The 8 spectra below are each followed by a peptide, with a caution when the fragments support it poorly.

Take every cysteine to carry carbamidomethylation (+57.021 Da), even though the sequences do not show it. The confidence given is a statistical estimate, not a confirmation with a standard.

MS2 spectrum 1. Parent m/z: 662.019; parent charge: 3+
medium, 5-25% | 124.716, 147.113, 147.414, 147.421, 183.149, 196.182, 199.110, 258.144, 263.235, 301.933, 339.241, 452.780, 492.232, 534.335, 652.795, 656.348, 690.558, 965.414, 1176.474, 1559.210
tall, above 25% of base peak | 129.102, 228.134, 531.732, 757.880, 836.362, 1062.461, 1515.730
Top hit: LNIKPIKNPEENTSEEK at M+1
Match probability: 0.99
Neutral mass: 1983.035 Da (M+1 peak)
Assigned peaks:
mz,ion
147.11,y1 +K
492.23,y4 +SEE
836.36,y7 +ENT
965.41,y8 +E
1062.46,y9 +P
531.73,y9++
652.80,y11++ +KN
757.88,y13++ +PI
228.13,b2 +LN
129.10,y1-H2O
258.14,y2-H2O
452.78,b8-NH3++
339.24,internal-IKP

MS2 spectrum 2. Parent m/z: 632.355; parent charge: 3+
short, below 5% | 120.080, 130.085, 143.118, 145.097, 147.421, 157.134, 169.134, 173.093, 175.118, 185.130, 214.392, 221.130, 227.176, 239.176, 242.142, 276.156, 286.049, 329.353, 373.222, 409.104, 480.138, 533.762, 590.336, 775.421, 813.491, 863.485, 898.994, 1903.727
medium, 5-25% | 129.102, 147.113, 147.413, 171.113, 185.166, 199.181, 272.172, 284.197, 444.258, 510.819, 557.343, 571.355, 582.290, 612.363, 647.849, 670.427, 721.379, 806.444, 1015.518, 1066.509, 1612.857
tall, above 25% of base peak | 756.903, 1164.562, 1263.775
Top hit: VALVAFN[+0.9840]SAAHNKPSLVR
Match probability: 0.98
Neutral mass: 1894.043 Da
Assigned peaks:
mz,ion
175.12,y1 +R
571.36,y5
813.49,y7 +NK
590.34,y11++
647.85,y12++ +N[+0.9840]
721.38,y13++ +F
756.90,y14++ +A
806.44,y15++ +V
171.11,b2 +VA
284.20,b3 +L
143.12,a2
120.08,immonium F

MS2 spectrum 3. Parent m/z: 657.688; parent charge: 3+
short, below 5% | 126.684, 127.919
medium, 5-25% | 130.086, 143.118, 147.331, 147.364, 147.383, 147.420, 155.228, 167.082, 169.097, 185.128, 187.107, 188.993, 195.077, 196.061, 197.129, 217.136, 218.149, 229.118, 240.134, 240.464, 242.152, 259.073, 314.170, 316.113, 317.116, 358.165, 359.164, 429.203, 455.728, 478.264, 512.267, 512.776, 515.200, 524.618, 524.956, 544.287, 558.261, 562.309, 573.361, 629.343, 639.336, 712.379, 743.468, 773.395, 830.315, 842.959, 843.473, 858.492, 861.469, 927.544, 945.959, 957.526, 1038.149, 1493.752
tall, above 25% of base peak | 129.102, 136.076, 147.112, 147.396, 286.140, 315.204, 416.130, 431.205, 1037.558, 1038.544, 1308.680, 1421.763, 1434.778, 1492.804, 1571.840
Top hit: ADVLHYRPALGDLAYPAK at M+1
Match probability: 0.99
Neutral mass: 1970.042 Da (M+1 peak)
Assigned peaks:
mz,ion
147.11,y1 +K
218.15,y2 +A
315.20,y3 +P
478.26,y4 +Y
1434.78,y13
1571.84,y14 +H
842.96,y15++ +L
562.31,y15+++
286.14,b3 +ADV
512.27,b9++
1308.68,b12 +LGD
1421.76,b13 +L
1492.80,b14 +A
129.10,y1-H2O
130.09,y1-NH3
169.10,internal-PA
185.13,internal-AL
229.12,internal-DL
242.15,internal-ALG
136.08,immonium Y

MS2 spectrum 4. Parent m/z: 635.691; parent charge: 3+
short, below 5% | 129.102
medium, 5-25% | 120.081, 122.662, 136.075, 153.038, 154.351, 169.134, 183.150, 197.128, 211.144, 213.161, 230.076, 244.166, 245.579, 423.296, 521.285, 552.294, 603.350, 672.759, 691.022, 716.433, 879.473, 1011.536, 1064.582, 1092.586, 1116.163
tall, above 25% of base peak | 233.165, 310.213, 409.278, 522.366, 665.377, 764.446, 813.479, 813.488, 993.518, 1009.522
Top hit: RTFFLVN[+0.9840]NVPLVTQQK
Match probability: 0.95
Neutral mass: 1904.051 Da
Assigned peaks:
mz,ion
603.35,y5
716.43,y6 +L
813.48,y7 +P
552.29,b4
665.38,b5 +L
764.45,b6 +V
879.47,b7 +N[+0.9840]
993.52,b8 +N
1092.59,b9 +V
129.10,y1-H2O
169.13,internal-VP-CO
183.15,internal-PL-CO
197.13,internal-VP
211.14,internal-PL
213.16,internal-LV
230.08,internal-N[+0.9840]N
310.21,internal-VPL
120.08,immonium F

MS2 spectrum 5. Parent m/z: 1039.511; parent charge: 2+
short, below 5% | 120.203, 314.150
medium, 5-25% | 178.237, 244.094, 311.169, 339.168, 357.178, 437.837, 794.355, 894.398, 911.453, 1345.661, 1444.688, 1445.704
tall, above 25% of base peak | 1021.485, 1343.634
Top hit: ENLYLTPSFTPPYTMFR at M+1
Match probability: 0.90
Neutral mass: 2077.007 Da (M+1 peak)
Assigned peaks:
mz,ion
911.45,y7
1343.63,y11
1444.69,y12 +T
244.09,b2 +EN
357.18,b3 +L
339.17,b3-H2O

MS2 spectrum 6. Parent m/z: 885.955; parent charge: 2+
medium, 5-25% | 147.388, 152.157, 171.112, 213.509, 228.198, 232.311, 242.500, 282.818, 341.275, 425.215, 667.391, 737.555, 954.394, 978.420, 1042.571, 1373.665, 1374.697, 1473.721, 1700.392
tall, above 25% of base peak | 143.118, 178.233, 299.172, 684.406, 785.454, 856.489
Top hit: GIQVDESWATPAQQLK
Match probability: 0.90
Neutral mass: 1769.895 Da
Assigned peaks:
mz,ion
684.41,y6
785.45,y7 +T
856.49,y8 +A
1042.57,y9 +W
1373.67,y12 +DES
171.11,b2 +GI
299.17,b3 +Q
143.12,a2
425.22,internal-PAQQ

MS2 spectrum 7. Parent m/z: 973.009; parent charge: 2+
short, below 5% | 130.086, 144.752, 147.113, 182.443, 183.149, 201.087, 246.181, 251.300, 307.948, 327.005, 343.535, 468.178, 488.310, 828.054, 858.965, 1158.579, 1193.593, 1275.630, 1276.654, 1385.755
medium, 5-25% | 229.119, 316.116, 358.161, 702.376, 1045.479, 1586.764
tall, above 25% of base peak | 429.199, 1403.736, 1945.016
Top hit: LDEAIPLSEVEPAAEIVK + a sodium ion in place of a proton (+21.982 Da) (site open)
Match probability: 0.90
Neutral mass: 1944.003 Da
Assigned peaks:
mz,ion
147.11,y1 +K
246.18,y2 +V
488.31,y4 +EI
1193.59,y11
1403.74,y13 +PL
702.38,y13++
858.97,y16++ +EAI
229.12,b2 +LD
358.16,b3 +E
429.20,b4 +A
1586.76,b15
130.09,y1-NH3
1385.76,y13-H2O
1945.02,prec
201.09,internal-EA
316.12,internal-DEA

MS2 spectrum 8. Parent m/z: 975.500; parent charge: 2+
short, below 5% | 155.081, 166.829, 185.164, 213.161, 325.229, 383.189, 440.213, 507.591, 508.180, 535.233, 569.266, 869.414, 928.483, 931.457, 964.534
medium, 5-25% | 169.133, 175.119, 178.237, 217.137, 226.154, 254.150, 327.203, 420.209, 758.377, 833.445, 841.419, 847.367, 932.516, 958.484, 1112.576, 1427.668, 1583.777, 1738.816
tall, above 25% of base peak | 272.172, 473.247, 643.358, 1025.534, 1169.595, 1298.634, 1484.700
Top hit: VIGPVGEEGSPGLDGIP[+15.9949]GQR
Match probability: 0.70
Competing matches: anything else (confidence 0.30)
Neutral mass: 1948.985 Da
Assigned peaks:
mz,ion
175.12,y1 +R
473.25,y4 +P[+15.9949]GQ
643.36,y6 +GI
758.38,y7 +D
928.48,y9 +GL
1025.53,y10 +P
1112.58,y11 +S
1169.60,y12 +G
1298.63,y13 +E
1427.67,y14 +E
1484.70,y15 +G
1583.78,y16 +V
869.41,y18++ +GP
213.16,b2 +VI
185.16,a2
155.08,internal-GP
254.15,internal-GPV
383.19,internal-PVGE
440.21,internal-PGLDG

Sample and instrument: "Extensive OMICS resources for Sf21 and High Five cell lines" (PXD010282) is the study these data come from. The study covers Spodoptera frugiperda and Trichoplusia ni. Cell pellets lysed by sonication in RapiGest, reduced/alkylated, TCA precipitated, LysC/trypsin digested, HLB desalted, offline high-pH RP fractionation into 10 pooled fractions; nanoLC-MS/MS DDA HCD on Orbitrap Fusion Lumos. Proteins were subjected to digestion with trypsin. Fragments with a clear isotope pattern were recalculated as singly charged ions.